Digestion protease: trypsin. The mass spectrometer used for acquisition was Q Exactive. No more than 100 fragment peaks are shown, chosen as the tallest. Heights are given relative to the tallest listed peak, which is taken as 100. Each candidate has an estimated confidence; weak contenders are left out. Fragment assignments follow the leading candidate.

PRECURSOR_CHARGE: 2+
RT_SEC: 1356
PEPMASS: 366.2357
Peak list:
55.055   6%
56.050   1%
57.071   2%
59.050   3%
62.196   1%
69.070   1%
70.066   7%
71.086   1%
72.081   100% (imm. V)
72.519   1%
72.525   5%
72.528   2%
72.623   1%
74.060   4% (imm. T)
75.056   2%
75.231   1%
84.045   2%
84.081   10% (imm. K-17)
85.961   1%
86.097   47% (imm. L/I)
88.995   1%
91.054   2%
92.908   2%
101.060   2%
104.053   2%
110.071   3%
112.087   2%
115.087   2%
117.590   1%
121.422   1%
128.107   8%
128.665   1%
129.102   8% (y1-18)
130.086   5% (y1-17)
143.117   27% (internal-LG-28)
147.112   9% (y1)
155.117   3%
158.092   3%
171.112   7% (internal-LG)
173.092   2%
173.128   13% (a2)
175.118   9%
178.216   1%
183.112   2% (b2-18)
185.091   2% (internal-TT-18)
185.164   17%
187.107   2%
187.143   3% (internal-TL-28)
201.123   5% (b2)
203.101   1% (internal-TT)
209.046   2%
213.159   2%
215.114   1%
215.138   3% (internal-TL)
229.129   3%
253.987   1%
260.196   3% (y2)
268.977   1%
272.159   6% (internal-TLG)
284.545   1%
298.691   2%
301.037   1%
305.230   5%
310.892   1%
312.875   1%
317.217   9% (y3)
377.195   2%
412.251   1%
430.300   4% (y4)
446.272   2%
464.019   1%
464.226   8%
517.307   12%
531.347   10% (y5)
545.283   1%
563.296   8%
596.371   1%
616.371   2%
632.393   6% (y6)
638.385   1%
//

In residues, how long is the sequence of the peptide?
7 residues in total.

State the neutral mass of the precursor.
Mass (neutral) 730.457 Da, computed as (m/z − 1.00728) × 2.

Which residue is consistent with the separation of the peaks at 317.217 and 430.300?
A residue mass of 113.084, that of leucine or isoleucine (L/I), matches the observed gap of 113.083.

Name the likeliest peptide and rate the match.
VTTLGLK - very high

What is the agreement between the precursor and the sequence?
The theoretical m/z is 366.2367, which gives an error of -2.8 ppm.

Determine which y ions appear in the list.
y1, y2, y3, y4, y5 and y6.

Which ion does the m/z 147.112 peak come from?
The annotation at m/z 147.112 is y1, which stands for the last residue (K), charge 1+.